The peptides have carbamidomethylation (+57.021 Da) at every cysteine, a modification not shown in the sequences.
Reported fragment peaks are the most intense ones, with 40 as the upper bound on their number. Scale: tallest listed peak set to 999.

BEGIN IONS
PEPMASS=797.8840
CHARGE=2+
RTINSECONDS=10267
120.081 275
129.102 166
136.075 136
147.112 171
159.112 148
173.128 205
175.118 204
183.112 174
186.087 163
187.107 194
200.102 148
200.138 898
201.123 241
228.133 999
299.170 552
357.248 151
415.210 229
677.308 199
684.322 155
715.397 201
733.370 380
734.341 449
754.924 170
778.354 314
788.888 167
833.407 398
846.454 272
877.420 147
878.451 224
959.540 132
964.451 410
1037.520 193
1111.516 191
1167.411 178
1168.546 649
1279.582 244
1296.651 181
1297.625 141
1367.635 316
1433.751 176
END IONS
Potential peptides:
1. NLAQGFSVTFDHMK, 99%
Modified residues: none | Calculated mass: 1593.7610 Da | Intensity explained: 66% | Cleavages seen: 10 of 13 | Measured neutral mass: 1593.753 Da | Order not fixed by the main ion series: N1-L2, F10-D11, H12-M13
Interpreted peaks: 147.112 [y1], 415.210 [y3], 677.308 [y5], 778.354 [y6], 877.420 [y7], 964.451 [y8], 1111.516 [y9], 1168.546 [y10], 1367.635 [y12], 684.322 [y12^2], 228.133 [b2], 299.170 [b3], 129.102 [y1-H2O], 1279.582 [y11-NH3], 200.138 [a2], 159.112 [internal-SV-CO], 173.128 [internal-VT-CO], 183.112 [internal-VT-H2O], 186.087 [internal-QG], 187.107 [internal-SV], 200.102 [internal-AQ], 201.123 [internal-VT], 120.081 [immonium F]

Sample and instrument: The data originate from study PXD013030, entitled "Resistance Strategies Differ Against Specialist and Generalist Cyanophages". Digested with trypsin. Instrument: Q Exactive, HCD.